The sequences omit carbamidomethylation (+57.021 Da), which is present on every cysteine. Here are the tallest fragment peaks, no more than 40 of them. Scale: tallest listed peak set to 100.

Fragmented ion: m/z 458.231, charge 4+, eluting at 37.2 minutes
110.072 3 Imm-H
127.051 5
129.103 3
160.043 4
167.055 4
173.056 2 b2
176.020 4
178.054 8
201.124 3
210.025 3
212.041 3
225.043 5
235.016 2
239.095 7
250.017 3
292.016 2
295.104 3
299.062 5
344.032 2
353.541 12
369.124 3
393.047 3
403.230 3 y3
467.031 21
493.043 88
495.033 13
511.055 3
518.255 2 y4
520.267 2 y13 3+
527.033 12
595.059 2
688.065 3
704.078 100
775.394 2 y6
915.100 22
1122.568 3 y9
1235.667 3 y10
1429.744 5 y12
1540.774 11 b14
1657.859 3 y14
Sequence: GDVEGHLSFLEKDLRD 90%
Matched intensity: 10% | Bonds covered: 9 of 15 | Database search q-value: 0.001 | Source protein: Apolipoprotein A-IV (APOA4, P06727) | Location: 334-349 | Organism: Homo sapiens | Measured neutral mass: 1828.895 Da | Order not shown by the fragments: G1-D2, G5-H6, S8-L10, E11-K12, R15-D16

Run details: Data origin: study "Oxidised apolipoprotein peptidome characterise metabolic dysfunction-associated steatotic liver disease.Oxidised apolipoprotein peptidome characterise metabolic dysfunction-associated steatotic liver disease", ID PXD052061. The sample was taken from Homo sapiens. Conditions of this sample: material: serum. No protease digestion was performed before the peptides were measured. Instrument | Q Exactive.